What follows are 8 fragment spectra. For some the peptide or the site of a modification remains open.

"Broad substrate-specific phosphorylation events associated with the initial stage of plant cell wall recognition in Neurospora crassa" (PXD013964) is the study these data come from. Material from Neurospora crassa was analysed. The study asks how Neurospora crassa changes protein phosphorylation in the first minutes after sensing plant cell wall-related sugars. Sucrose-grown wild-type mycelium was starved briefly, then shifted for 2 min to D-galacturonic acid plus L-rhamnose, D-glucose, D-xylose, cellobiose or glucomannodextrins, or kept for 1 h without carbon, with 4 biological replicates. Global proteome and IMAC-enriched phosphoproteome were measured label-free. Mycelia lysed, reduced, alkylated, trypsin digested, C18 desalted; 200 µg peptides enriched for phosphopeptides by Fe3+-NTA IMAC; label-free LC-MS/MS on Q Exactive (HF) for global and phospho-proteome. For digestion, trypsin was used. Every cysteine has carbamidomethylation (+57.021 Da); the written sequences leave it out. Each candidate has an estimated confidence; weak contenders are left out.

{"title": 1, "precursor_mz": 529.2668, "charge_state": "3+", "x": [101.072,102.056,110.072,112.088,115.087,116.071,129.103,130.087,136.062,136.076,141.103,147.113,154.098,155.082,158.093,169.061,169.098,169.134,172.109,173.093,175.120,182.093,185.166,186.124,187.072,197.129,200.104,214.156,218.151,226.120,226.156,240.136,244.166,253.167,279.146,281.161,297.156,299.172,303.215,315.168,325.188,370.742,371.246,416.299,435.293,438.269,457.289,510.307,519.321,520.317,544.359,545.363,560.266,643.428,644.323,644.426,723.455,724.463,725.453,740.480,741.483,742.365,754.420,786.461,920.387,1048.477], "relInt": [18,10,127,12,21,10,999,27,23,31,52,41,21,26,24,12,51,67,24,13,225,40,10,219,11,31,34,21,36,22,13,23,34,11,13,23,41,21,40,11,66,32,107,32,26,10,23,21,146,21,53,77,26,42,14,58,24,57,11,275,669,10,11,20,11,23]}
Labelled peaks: 147.113 y1; 218.151 y2; 1048.477 y11; 560.266 y12^2; 644.323 y14^2; 200.104 b2; 299.172 b3; 129.103 y1-H2O; 130.087 y1-NH3; 182.093 b2-H2O; 281.161 b3-H2O; 101.072 a1; 172.109 a2; 102.056 imm(E)
Hits:
1. QAVPAAGGGDSKAEEAK [probable]
PTMs: none
Theoretical neutral mass: 1584.7744 Da
Explained intensity: 31%
Species: Neurospora crassa

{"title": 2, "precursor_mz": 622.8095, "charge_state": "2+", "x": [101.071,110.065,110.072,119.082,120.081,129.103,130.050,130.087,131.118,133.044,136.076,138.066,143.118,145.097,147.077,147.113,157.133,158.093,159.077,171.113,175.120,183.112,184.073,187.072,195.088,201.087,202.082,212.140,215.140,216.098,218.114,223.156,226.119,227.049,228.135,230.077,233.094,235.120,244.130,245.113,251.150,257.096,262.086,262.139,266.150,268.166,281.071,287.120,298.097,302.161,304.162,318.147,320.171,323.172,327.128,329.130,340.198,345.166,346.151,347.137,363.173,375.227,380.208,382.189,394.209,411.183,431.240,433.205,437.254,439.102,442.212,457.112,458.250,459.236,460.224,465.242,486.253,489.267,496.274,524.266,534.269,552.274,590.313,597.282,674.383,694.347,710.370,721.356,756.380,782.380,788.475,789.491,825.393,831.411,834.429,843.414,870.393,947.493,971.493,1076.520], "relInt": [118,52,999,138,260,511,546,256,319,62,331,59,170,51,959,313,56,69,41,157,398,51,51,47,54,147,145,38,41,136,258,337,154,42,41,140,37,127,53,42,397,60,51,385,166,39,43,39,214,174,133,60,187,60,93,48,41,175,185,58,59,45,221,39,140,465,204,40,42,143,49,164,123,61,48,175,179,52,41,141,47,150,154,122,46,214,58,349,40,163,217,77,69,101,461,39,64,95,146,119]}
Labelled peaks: 147.113 y1; 262.139 y2; 375.227 y3; 489.267 y4; 590.313 y5; 721.356 y6; 834.429 y7; 971.493 y8; 486.253 y8^2; 411.183 b3; 524.266 b4; 870.393 b7; 129.103 y1-H2O; 130.087 y1-NH3; 244.130 y2-H2O; 245.113 y2-NH3; 496.274 a4; 329.130 internal-MTN-H2O; 347.137 internal-MTN; 382.189 internal-HLM; 460.224 internal-LMTN; 110.072 imm(H); 133.044 imm(C(cam))
Hits:
1. LCHLMTNIDK [secure]
PTMs: only the fixed ones
Theoretical neutral mass: 1243.6053 Da
Explained intensity: 32%
Species: Neurospora crassa

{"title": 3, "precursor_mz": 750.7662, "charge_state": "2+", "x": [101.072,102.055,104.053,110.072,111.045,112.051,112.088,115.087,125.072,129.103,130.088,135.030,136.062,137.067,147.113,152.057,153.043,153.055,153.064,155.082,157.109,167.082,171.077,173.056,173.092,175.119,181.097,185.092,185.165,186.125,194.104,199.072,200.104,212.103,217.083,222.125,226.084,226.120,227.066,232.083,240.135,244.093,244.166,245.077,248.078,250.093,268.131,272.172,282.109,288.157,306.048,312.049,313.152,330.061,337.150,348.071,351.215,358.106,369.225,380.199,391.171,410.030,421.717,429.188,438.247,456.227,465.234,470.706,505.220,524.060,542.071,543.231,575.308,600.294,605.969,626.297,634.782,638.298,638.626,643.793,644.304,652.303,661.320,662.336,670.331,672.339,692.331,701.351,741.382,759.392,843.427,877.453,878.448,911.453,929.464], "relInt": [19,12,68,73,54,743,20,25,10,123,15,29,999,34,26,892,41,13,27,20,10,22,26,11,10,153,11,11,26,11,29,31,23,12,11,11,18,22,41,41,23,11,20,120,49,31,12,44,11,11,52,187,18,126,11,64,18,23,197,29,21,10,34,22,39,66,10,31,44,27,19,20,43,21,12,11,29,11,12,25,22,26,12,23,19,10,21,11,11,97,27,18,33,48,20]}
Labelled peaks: 175.119 y1; 272.172 y2; 369.225 y3; 429.188 y7^2; 245.077 b2; 157.109 y1-H2O; 351.215 y3-H2O; 438.247 y4-H3PO4; 575.308 y5-H3PO4; 662.336 y6-H3PO4; 759.392 y7-H3PO4; 380.199 y7-H3PO4^2; 470.706 y8-H3PO4^2; 227.066 b2-H2O; 358.106 b3-H2O; 102.055 a1; 217.083 a2; 104.053 imm(M); 110.072 imm(H); 112.088 imm(R-NH3)
Hits:
1. EDMST(+79.97)PSHS(+79.97)PPR [probable]
2. EDMS(+79.97)TPSHS(+79.97)PPR [outside chance]
The doubt is over which residue is modified.
PTMs: phosphorylation on T5 and phosphorylation on S9
Theoretical neutral mass: 1499.5153 Da
Explained intensity: 19%
Species: Neurospora crassa

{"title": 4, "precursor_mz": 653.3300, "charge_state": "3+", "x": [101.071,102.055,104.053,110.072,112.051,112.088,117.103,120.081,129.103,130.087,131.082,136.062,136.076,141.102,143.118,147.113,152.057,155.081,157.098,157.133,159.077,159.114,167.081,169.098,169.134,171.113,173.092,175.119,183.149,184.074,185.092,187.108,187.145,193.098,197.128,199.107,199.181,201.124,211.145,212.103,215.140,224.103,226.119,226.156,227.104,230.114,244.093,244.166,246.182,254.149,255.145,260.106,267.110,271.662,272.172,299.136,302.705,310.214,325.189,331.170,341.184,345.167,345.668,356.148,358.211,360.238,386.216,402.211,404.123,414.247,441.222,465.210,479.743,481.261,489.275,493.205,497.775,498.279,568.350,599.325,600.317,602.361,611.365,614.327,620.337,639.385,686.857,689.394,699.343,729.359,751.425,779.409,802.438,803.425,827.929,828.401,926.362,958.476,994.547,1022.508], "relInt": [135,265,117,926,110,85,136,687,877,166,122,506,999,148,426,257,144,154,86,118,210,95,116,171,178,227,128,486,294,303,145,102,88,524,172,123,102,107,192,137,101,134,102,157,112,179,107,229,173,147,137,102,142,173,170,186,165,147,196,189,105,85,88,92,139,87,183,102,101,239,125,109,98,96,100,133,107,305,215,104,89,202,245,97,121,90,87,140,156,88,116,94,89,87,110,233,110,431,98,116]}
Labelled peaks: 175.119 y1; 360.238 y3; 489.275 y4; 602.361 y5; 197.128 b2; 254.149 b3; 325.189 b4; 828.401 b15^2; 599.325 b6-NH3; 779.409 b15-H3PO4^2; 169.134 a2; 226.156 a3; 226.119 internal-PGA; 102.055 imm(E); 112.088 imm(R-NH3); 120.081 imm(F); 136.076 imm(Y)
Hits:
1. VPGAYKS(+79.97)PESFILEGKR [uncertain]
2. VPGAYKSPES(+79.97)FILEGKR [outside chance]
3. VPGAY(+79.97)KSPESFILEGKR [outside chance]
The doubt is over which residue is modified.
Species: Neurospora crassa

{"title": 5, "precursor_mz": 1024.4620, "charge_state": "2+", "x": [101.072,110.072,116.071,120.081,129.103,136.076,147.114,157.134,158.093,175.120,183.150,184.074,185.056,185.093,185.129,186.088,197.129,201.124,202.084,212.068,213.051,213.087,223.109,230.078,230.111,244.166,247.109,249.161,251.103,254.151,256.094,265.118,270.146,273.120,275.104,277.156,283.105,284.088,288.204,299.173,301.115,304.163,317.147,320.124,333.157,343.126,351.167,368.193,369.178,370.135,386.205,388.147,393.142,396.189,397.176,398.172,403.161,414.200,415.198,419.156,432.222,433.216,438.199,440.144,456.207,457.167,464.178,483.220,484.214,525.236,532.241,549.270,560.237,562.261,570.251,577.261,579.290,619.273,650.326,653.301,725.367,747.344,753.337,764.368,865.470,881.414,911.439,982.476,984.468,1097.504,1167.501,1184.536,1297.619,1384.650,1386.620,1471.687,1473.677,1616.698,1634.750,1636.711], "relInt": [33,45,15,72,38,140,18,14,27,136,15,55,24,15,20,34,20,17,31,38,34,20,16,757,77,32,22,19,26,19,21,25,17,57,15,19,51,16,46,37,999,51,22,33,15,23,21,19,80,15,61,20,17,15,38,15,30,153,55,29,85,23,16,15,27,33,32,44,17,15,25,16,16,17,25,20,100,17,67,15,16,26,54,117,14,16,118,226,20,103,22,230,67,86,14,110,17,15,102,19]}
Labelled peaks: 175.120 y1; 304.163 y2; 432.222 y3; 579.290 y4; 650.326 y5; 764.368 y6; 911.439 y7; 982.476 y8; 1097.504 y9; 1184.536 y10; 1297.619 y11; 1384.650 y12; 1471.687 y13; 1634.750 y14; 230.078 b2; 301.115 b3; 414.200 b4; 577.261 b5; 158.093 y1-NH3; 415.198 y3-NH3; 562.261 y4-NH3; 747.344 y6-NH3; 1167.501 y10-NH3; 212.068 b2-H2O; 213.051 b2-NH3; 283.105 b3-H2O; 284.088 b3-NH3; 396.189 b4-H2O; 397.176 b4-NH3; 560.237 b5-NH3; 202.084 a2; 273.120 a3; 386.205 a4; 549.270 a5; 157.134 internal-AI-CO; 185.129 internal-AI; 186.088 internal-NA; 201.124 internal-SL; 223.109 internal-YS-CO; 249.161 internal-IY-CO; 251.103 internal-YS; 277.156 internal-IY; 299.173 internal-NAI; 333.157 internal-AFN; 101.072 imm(Q); 120.081 imm(F); 136.076 imm(Y)
Hits:
1. DNAIYSSLSDAFNAFQER [probable]
PTMs: none
Theoretical neutral mass: 2046.9283 Da
Explained intensity: 77%
Species: Neurospora crassa

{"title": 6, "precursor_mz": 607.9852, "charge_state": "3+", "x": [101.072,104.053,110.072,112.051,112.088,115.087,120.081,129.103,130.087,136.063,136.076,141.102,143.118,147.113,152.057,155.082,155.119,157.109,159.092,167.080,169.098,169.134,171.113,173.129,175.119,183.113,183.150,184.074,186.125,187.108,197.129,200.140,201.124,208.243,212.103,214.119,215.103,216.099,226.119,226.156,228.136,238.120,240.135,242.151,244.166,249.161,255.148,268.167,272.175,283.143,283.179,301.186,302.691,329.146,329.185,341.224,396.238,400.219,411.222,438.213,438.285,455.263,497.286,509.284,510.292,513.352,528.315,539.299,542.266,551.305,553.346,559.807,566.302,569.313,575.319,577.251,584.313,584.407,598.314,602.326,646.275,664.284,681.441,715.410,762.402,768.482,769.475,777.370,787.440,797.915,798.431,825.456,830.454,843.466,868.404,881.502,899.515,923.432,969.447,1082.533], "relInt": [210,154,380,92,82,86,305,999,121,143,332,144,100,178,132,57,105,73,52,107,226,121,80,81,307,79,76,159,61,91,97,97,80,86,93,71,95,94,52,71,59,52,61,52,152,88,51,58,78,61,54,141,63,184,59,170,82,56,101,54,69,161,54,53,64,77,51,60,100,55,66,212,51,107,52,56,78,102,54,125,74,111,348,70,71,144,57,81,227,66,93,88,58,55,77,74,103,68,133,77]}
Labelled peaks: 147.113 y1; 244.166 y2; 513.352 y4; 681.441 y6; 341.224 y6^2; 899.515 y8; 923.432 b8; 129.103 y1-H2O; 130.087 y1-NH3; 226.156 y2-H2O; 881.502 y8-H2O; 396.238 b4-H3PO4; 497.286 b5-H3PO4; 577.251 b5-H2O; 584.313 b6-H3PO4; 664.284 b6-H2O; 777.370 b7-H2O; 825.456 b8-H3PO4; 101.072 imm(Q); 104.053 imm(M); 112.088 imm(R-NH3)
Hits:
1. RAS(+79.97)VTSIQMSPALRPK [favoured]
2. RASVTSIQMS(+79.97)PALRPK [outside chance]
3. RASVT(+79.97)SIQMSPALRPK [outside chance]
The doubt is over which residue is modified.
Species: Neurospora crassa

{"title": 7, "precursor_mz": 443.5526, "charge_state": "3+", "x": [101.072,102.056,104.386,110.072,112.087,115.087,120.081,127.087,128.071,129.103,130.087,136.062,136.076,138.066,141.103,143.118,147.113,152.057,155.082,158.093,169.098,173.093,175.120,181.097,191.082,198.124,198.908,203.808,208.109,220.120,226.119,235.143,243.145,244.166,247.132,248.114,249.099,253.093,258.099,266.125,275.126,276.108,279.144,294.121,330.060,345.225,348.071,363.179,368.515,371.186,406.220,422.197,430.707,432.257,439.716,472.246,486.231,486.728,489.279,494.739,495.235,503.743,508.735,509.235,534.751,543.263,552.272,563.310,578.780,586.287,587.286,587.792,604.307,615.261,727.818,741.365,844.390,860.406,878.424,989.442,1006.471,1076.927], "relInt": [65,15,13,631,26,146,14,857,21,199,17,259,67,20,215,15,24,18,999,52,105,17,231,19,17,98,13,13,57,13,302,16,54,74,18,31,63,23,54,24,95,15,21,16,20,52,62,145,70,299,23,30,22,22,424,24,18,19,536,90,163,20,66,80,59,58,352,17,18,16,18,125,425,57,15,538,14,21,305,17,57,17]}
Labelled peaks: 175.120 y1; 345.225 y3; 432.257 y4; 489.279 y5; 604.307 y6; 741.365 y7; 371.186 y7^2; 878.424 y8; 439.716 y8^2; 503.743 y9^2; 552.272 y10^2; 368.515 y10^3; 587.792 y11^2; 155.082 b2; 226.119 b3; 363.179 b7^2; 158.093 y1-NH3; 860.406 y8-H2O; 430.707 y8-H2O^2; 494.739 y9-H2O^2; 495.235 y9-NH3^2; 543.263 y10-H2O^2; 578.780 y11-H2O^2; 208.109 b3-H2O; 127.087 a2; 198.124 a3; 141.103 internal-PA-CO; 169.098 internal-PA; 247.132 internal-HH-CO; 253.093 internal-HD; 266.125 internal-QH; 275.126 internal-HH; 615.261 internal-PQHHD; 101.072 imm(Q); 110.072 imm(H); 112.087 imm(R-NH3)
Hits:
1. GPAPQHHDGSGLR [secure]
PTMs: none
Theoretical neutral mass: 1327.6381 Da
Explained intensity: 80%
Species: Neurospora crassa

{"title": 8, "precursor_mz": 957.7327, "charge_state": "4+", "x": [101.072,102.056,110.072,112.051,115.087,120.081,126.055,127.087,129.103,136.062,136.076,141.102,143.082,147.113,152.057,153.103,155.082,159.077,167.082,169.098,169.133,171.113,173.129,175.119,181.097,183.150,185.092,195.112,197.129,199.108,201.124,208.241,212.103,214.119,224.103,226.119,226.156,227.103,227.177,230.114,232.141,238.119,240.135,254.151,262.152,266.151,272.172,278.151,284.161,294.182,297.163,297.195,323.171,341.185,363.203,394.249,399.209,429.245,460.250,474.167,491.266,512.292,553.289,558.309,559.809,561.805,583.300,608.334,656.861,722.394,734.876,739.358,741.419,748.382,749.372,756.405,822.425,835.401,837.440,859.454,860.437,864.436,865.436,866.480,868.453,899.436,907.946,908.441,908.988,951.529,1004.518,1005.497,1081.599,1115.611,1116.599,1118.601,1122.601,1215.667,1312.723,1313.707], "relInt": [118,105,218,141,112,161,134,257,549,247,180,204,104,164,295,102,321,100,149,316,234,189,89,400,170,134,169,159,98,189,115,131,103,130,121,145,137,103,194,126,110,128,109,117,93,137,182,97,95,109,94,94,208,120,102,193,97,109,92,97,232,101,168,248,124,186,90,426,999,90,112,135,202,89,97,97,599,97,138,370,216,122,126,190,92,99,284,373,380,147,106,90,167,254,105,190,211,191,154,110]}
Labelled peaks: 175.119 y1; 232.141 y2; 553.289 y5; 822.425 y8; 341.185 y10^3; 1118.601 y11; 559.809 y11^2; 1215.667 y12; 608.334 y12^2; 1312.723 y13; 656.861 y13^2; 1081.599 y22^2; 155.082 b2; 254.151 b3; 1004.518 y10-NH3; 323.171 b4-H3PO4; 491.266 b6-H3PO4; 127.087 a2; 226.156 a3; 266.151 internal-PAP; 294.182 internal-PPV; 297.195 internal-PAK; 363.203 internal-PPPA; 394.249 internal-PPAK; 101.072 imm(Q); 110.072 imm(H)
Hits:
1. GPVS(+79.97)PAPSIQQQSKT(+79.97)PPVVASTPTPPPAKPTAPSHGR [outside chance]
2. GPVS(+79.97)PAPSIQQQS(+79.97)KTPPVVASTPTPPPAKPTAPSHGR [outside chance]
3. GPVS(+79.97)PAPS(+79.97)IQQQSKTPPVVASTPTPPPAKPTAPSHGR [outside chance]
4. GPVSPAPS(+79.97)IQQQSKT(+79.97)PPVVASTPTPPPAKPTAPSHGR [outside chance]
The doubt is over which residue is modified.